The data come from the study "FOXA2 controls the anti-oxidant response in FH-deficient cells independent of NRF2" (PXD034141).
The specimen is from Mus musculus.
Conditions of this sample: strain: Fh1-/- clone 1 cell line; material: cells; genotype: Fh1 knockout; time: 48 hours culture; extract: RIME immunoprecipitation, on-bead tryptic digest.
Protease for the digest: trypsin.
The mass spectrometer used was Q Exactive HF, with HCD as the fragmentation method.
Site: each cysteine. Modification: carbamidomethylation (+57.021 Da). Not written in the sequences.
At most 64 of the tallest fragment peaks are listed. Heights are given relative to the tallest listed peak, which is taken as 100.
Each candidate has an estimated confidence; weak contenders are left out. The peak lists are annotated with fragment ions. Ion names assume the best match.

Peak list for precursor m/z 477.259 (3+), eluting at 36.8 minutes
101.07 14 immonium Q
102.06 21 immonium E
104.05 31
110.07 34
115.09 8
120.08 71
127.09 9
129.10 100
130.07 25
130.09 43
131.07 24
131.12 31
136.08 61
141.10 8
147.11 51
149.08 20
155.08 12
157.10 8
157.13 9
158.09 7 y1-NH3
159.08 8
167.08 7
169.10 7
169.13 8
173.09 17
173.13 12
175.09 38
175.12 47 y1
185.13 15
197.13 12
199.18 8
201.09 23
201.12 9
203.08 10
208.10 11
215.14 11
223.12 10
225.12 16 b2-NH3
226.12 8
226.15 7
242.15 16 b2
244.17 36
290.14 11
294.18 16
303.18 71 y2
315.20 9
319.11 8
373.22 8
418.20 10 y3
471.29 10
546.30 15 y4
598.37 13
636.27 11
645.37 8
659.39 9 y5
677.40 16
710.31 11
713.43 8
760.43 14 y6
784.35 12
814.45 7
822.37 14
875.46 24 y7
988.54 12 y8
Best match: LQAEIDTLKN[Deamidated]QR
Assignment confidence: 0.98
Calculated monoisotopic mass: 1428.7573 Da; Bonds covered: 9 of 11; Protein's organism: Mus musculus; Order taken from the database: L1-Q2, A3-E4